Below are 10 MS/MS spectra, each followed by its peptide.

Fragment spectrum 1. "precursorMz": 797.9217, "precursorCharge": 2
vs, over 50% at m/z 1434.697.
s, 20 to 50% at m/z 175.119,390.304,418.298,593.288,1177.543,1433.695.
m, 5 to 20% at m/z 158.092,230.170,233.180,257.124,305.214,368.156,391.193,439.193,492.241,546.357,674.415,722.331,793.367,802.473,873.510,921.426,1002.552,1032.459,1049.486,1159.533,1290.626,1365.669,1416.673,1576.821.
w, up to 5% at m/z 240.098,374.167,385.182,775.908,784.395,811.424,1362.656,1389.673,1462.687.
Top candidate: [TMTpro]-IQQQAETTSER [firm]
Fragment matches: y(1)-NH3 (158.092) | y(1) (175.119) | QQ internal (257.124) | whole tag (305.214) | y(3)-NH3 (374.167) | QQQ internal (385.182) | a(1) (390.304) | y(3) (391.193) | b(1) (418.298) | y(4) (492.241) | b(2) (546.357) | y(5) (593.288) | b(3) (674.415) | y(6) (722.331) | y(7) (793.367) | b(4) (802.473) | b(5) (873.510) | y(8) (921.426) | b(6) (1002.552) | y(9)-NH3 (1032.459) | y(9) (1049.486) | y(10)-H2O (1159.533) | y(10) (1177.543)

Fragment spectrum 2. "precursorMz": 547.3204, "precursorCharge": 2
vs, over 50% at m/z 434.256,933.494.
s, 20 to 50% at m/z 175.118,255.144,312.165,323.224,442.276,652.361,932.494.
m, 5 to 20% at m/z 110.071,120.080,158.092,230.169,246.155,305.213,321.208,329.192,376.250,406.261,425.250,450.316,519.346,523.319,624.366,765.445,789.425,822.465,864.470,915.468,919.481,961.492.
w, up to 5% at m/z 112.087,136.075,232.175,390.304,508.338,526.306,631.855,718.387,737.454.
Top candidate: [TMTpro]-AFEIGPR [firm]
Fragment matches: imm. R-NH3 (112.087) | imm. F (120.080) | y(1)-NH3 (158.092) | y(1) (175.118) | y(2)-NH3 (255.144) | whole tag (305.213) | y(3)-NH3 (312.165) | y(3) (329.192) | b(1) (376.250) | y(4)-NH3 (425.250) | y(4) (442.276) | b(2) (523.319) | a(3) (624.366) | b(3) (652.361) | y(6) (718.387) | a(4) (737.454) | b(4) (765.445) | b(5) (822.465)

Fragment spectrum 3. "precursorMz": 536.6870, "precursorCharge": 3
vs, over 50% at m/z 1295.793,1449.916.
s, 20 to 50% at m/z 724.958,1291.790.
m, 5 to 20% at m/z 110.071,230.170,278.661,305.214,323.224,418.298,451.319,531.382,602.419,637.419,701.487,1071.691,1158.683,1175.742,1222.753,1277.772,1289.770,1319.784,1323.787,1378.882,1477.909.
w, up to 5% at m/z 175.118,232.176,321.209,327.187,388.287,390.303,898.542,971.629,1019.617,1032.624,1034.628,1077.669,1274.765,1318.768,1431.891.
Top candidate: [TMTpro]-ILAVQRTAK[TMTpro] [good]
Fragment matches: whole tag (305.214) | a(1) (390.303) | b(1) (418.298) | y(1) (451.319) | b(2) (531.382) | b(3) (602.419) | b(4) (701.487) | y(7) (1077.669)

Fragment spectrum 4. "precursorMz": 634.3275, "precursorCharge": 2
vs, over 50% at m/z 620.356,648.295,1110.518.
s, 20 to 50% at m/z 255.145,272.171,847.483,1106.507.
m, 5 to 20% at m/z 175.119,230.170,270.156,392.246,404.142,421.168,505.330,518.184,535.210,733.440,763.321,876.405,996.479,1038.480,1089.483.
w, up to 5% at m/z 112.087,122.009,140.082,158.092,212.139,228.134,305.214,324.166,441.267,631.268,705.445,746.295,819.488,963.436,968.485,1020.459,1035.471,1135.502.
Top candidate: [+304.2071]-SLDINC[+45.9877]PR [good]
Fragment matches: imm. R-NH3 (112.087) | y(1)-NH3 (158.092) | y(1) (175.119) | IN internal (228.134) | y(2)-NH3 (255.145) | y(2) (272.171) | whole tag (305.214) | b(1) (392.246) | y(3)-NH3 (404.142) | y(3) (421.168) | b(2) (505.330) | y(4)-NH3 (518.184) | y(4) (535.210) | b(3) (620.356) | y(5)-NH3 (631.268) | y(5) (648.295) | a(4) (705.445) | b(4) (733.440) | y(6)-NH3 (746.295) | y(6) (763.321) | a(5) (819.488) | b(5) (847.483) | y(7) (876.405) | a(6) (968.485) | b(6) (996.479)

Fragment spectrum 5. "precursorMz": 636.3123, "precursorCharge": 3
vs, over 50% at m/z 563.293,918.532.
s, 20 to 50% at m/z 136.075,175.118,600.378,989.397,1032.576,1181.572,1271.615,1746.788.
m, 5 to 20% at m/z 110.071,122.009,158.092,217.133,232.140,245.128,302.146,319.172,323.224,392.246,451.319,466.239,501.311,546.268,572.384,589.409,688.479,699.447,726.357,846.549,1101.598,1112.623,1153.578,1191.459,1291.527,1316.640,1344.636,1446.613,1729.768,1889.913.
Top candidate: [+304.2071]-RGVVSDNC[+45.9877]YPFSGR [good]
Fragment matches: imm. Y (136.075) | y(1)-NH3 (158.092) | y(1) (175.118) | PF-CO internal (217.133) | y(2) (232.140) | PF internal (245.128) | y(3)-NH3 (302.146) | y(3) (319.172) | y(4) (466.239) | b(2)-NH3 (501.311) | y(5)-NH3 (546.268) | y(5) (563.293) | a(3) (589.409) | b(3)-NH3 (600.378) | b(4)-NH3 (699.447) | y(6) (726.357) | b(6) (918.532) | y(8) (989.397) | b(7) (1032.576) | a(8) (1153.578) | b(8) (1181.572) | y(10) (1191.459) | a(9) (1316.640) | b(9) (1344.636) | y(13) (1446.613)

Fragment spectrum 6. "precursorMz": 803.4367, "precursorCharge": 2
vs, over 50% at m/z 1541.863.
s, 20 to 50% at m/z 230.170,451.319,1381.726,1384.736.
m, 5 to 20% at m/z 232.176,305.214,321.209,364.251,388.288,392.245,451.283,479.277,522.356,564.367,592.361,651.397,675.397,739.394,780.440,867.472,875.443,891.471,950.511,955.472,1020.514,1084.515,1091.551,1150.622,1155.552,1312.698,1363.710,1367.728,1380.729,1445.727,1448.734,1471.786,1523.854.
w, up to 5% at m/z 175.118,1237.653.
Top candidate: [TMTpro]-SSLM[Oxidation]SEEAK[TMTpro] [firm]
Fragment matches: whole tag (305.214) | a(1) (364.251) | b(1) (392.245) | a(2) (451.283) | y(1) (451.319) | b(2) (479.277) | y(2) (522.356) | a(3) (564.367) | b(3) (592.361) | y(3) (651.397) | b(4)-CH4SO (675.397) | b(4) (739.394) | y(4) (780.440) | y(5) (867.472) | b(6)-CH4SO (891.471) | y(6)-CH4SO (950.511) | b(6) (955.472) | b(7)-CH4SO (1020.514) | b(7) (1084.515) | b(8)-CH4SO (1091.551) | y(8)-CH4SO (1150.622) | b(8) (1155.552)

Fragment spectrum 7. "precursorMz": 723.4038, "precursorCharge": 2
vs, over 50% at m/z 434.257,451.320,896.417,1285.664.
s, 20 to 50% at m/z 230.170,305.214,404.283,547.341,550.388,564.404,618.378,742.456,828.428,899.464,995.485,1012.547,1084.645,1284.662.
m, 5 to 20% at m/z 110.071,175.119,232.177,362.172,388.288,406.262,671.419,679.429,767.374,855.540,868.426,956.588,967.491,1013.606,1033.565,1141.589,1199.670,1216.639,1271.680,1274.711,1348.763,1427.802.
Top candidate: [+304.2071]-ELAC[+45.9877]EVK[+304.2071] [good]
Fragment matches: whole tag (305.214) | a(1) (406.262) | b(1) (434.257) | y(1) (451.320) | b(2) (547.341) | y(2) (550.388) | b(3) (618.378) | y(3) (679.429) | b(4) (767.374) | y(4) (828.428) | a(5) (868.426) | b(5) (896.417) | y(5) (899.464) | a(6) (967.491) | b(6) (995.485) | y(6) (1012.547)

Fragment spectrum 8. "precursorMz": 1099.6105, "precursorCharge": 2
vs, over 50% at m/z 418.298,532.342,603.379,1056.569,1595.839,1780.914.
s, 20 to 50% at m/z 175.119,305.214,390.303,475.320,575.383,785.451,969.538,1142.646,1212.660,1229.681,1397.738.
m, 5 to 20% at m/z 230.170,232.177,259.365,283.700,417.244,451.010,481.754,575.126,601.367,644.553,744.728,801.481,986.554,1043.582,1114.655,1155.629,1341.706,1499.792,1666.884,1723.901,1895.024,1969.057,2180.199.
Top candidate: [TMTpro]-LGGAPTGQGVSPSPSAILER [firm]
Fragment matches: y(1) (175.119) | whole tag (305.214) | a(1) (390.303) | y(3) (417.244) | b(1) (418.298) | b(2) (475.320) | b(3) (532.342) | a(4) (575.383) | y(5) (601.367) | b(4) (603.379) | y(7) (785.451) | b(6) (801.481) | y(9) (969.538) | b(8) (986.554) | b(9) (1043.582) | y(10) (1056.569) | a(10) (1114.655) | b(10) (1142.646) | y(11) (1155.629) | y(12) (1212.660) | b(11) (1229.681) | y(14) (1397.738) | y(16) (1595.839) | y(17) (1666.884) | y(18) (1723.901) | y(19) (1780.914)

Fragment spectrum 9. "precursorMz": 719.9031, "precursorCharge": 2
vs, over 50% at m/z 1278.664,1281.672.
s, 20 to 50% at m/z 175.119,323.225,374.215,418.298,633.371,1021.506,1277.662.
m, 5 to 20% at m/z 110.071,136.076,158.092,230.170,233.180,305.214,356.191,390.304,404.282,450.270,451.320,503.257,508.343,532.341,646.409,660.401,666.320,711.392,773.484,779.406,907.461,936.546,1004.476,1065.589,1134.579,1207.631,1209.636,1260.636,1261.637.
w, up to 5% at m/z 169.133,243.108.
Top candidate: [TMTpro]-INQLYEQAR [firm]
Fragment matches: imm. Y (136.076) | y(1)-NH3 (158.092) | y(1) (175.119) | whole tag (305.214) | NQL internal (356.191) | y(3) (374.215) | a(1) (390.304) | b(1) (418.298) | y(4) (503.257) | b(2) (532.341) | b(3) (660.401) | y(5) (666.320) | precursor-NH3++ (711.392) | b(4) (773.484) | y(6) (779.406) | y(7) (907.461) | b(5) (936.546) | y(8)-NH3 (1004.476) | y(8) (1021.506) | b(6) (1065.589)

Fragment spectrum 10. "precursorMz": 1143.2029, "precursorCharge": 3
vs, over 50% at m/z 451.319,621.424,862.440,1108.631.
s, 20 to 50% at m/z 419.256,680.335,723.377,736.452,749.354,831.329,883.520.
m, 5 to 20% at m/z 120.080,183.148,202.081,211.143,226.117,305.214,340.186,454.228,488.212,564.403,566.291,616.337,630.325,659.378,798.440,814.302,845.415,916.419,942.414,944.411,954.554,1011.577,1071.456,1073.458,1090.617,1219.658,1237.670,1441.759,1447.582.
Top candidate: [+304.2071]-NM[+15.9949]NC[+45.9877]IEM[+15.9949]GGNPLENSGFEPGAFDGLK[+304.2071] [good]
Fragment matches: imm. F (120.080) | PL-CO internal (183.148) | NS internal (202.081) | PL internal (211.143) | PGA internal (226.117) | whole tag (305.214) | PLE internal (340.186) | b(1) (419.256) | y(1) (451.319) | NPLE internal (454.228) | PGAFD internal (488.212) | y(2) (564.403) | b(2) (566.291) | b(3)-CH4SO (616.337) | y(3) (621.424) | b(3) (680.335) | y(4) (736.452) | y(5) (883.520) | b(5) (942.414) | y(6) (954.554) | y(7) (1011.577) | b(6) (1071.456) | y(8)-H2O (1090.617) | y(8) (1108.631) | y(9)-H2O (1219.658) | y(9) (1237.670) | y(11) (1441.759)

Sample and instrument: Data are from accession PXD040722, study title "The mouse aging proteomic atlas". Species: Mus musculus. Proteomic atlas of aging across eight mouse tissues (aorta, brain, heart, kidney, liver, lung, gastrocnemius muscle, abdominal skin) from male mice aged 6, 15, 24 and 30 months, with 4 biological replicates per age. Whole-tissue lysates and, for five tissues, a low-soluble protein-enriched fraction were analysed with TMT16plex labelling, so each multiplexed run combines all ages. The sample was digested using trypsin. Acquisition instrument: Orbitrap Fusion Lumos.